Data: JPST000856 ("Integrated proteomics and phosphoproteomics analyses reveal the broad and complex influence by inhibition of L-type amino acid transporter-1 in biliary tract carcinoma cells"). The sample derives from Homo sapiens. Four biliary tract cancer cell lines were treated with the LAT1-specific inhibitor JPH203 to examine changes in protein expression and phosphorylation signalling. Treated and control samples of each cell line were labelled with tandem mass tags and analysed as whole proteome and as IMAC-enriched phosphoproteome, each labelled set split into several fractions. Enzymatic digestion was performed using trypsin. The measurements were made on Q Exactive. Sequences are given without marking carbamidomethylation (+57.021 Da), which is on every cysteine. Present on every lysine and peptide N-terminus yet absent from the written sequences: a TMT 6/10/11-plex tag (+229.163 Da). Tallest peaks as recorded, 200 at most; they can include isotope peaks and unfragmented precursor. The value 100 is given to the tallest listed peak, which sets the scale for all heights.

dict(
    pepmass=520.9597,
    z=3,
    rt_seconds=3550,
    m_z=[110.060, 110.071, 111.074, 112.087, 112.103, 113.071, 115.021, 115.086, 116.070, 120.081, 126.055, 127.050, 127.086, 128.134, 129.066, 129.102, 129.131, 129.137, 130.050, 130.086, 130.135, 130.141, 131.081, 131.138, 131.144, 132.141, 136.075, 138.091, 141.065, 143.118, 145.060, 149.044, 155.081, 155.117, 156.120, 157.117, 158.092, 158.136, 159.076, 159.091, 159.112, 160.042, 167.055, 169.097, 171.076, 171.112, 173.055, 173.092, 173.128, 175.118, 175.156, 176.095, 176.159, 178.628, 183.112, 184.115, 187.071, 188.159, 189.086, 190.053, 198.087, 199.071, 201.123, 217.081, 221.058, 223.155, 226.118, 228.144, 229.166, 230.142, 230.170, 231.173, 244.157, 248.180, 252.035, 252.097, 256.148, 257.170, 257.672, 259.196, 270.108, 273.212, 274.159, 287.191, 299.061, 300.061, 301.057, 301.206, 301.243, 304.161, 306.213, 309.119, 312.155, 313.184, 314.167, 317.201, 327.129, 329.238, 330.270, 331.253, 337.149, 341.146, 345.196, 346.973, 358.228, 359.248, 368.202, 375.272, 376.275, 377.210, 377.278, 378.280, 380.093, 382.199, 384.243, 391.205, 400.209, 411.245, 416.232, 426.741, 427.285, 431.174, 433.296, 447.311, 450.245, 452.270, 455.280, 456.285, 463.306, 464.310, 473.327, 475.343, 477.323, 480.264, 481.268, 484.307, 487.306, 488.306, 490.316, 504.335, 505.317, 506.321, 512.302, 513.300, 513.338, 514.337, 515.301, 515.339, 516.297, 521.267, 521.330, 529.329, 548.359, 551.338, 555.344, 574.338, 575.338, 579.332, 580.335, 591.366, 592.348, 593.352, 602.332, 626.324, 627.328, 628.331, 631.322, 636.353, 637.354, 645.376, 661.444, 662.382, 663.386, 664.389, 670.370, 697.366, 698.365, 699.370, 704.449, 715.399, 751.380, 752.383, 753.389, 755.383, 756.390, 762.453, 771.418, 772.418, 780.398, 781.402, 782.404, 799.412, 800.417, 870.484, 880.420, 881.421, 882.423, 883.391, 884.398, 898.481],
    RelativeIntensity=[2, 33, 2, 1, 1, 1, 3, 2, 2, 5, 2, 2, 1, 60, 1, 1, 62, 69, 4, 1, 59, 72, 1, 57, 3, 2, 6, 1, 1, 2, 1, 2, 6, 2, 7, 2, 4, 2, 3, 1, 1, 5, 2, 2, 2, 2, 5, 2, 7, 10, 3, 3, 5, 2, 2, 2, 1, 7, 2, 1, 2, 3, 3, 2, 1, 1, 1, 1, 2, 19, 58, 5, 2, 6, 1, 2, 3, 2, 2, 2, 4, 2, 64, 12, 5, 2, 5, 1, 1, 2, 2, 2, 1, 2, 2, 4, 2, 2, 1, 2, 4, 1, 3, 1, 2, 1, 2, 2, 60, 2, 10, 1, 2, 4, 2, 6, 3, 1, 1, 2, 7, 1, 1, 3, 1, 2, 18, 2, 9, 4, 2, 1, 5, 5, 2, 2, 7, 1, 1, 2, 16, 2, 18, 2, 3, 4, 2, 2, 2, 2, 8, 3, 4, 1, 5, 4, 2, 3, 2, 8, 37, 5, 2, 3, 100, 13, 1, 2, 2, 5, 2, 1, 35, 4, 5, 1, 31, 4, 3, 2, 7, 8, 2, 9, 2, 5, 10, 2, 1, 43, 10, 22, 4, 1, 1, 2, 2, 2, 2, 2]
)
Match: GPAGDATVASEK
How sure: 0.99
Mods: only the fixed ones
Molecular formula: C61[13C]8H115N15[15N]2O23
Theoretical neutral mass: 1559.8561 Da
Mass error: +0.8 ppm
Explained intensity: 68%
Backbone bonds with an ion: 11 of 11
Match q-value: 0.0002
Source protein: Neutral amino acid transporter B(0) (SLC1A5, Q15758)
Order taken from the database: none
Fragment annotation: 627.328 b5, 130.141 tag reporter, 129.137 tag reporter, 129.131 tag reporter, 128.134 tag reporter, 376.275 y1, 130.135 tag reporter, 230.170 whole tag, 131.138 tag reporter, 781.402 b7-H2O, 592.348 y3, 663.386 y4, 698.365 b6, 799.412 b7, 455.280 b3, 512.302 b4, 505.317 y2, 628.331 b5 13C, 287.191 b1, 782.404 b7-H2O 13C, 771.418 a7, 377.278 y1 13C, 427.285 a3, 487.306 y2-H2O, 173.128 internal TV-CO, 155.081 internal AT-H2O, 593.352 y3 13C, 762.453 y5, 231.173 whole tag 13C, 670.370 a6, 645.376 y4-H2O, 173.055 internal GD, 800.417 b7 13C, 664.389 y4 13C, 574.338 y3-H2O, 699.370 b6 13C, 159.076 internal AS, 201.123 internal TV, 131.144 tag reporter, 199.071 internal SE-H2O, 189.086 internal SE-CO, 575.338 y3-H2O 13C, 259.196 a1, 143.118 internal VA-CO, 456.285 b3 13C, 217.081 internal SE, 132.141 tag reporter 13C, 506.321 y2 13C, 183.112 internal TV-H2O, 171.112 internal VA, 772.418 a7 13C, 484.307 a4, 169.097 internal PA, 244.157 y2-H2O 2+, 384.243 b2, 173.092 internal AT, 898.481 b8, 359.248 y1-NH3, 341.146 internal PAGD, 870.484 a8, 129.066 internal AG, 488.306 y2-H2O 13C, 131.081 internal AS-CO, 145.060 internal GD-CO, 226.118 internal PAG, 187.071 internal DA, 378.280 y1 13C2, 141.065 internal AS-H2O